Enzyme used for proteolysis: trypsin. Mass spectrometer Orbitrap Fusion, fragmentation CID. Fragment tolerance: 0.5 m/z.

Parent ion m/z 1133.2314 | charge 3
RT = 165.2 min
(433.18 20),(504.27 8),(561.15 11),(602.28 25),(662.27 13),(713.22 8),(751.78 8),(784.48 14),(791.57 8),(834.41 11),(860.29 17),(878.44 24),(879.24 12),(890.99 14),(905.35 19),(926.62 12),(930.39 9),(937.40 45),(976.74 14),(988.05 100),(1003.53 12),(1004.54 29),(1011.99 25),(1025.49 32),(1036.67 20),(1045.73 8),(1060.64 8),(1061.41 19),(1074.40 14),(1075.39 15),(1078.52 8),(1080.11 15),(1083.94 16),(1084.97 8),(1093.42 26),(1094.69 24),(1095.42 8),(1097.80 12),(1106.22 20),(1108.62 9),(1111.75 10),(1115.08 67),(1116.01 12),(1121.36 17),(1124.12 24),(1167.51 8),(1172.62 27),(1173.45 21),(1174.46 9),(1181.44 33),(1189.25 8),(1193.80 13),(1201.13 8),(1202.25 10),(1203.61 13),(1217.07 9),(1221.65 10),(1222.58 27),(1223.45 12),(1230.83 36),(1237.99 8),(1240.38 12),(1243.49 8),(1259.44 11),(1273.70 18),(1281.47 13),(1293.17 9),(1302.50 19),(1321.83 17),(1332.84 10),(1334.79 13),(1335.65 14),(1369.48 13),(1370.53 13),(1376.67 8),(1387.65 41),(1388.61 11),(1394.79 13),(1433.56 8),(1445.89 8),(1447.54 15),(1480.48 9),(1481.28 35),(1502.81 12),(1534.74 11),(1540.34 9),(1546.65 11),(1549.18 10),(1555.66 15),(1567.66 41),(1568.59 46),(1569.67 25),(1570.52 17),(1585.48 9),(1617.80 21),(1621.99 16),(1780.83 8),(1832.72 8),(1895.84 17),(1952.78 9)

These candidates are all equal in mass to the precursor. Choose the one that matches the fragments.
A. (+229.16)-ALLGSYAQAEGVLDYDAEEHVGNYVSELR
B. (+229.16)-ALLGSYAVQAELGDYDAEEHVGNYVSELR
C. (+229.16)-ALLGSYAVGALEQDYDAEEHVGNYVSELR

Best fit: B
Matches (b and y ions) = 20 for A, 26 for B and 22 for C.

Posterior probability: 99%
Assignments: 504.27: y4; 834.41: b6; 890.99: y15++ or b15++; 905.35: b7; 937.40: y8; 1004.54: b8; 1036.67: y9; 1097.80: y19++; 1172.62: b20-H2O++; 1181.44: b20++; 1203.61: b10; 1230.83: b21++; 1237.99: y22-H2O++; 1259.44: b22++; 1302.50: y11; 1332.84: b11; 1445.89: b12; 1447.54: b25++; 1502.81: b13 or y13; 1549.18: y28++; 1555.66: b27++; 1617.80: b14 or y14; 1895.84: y16 or b16; 1952.78: y17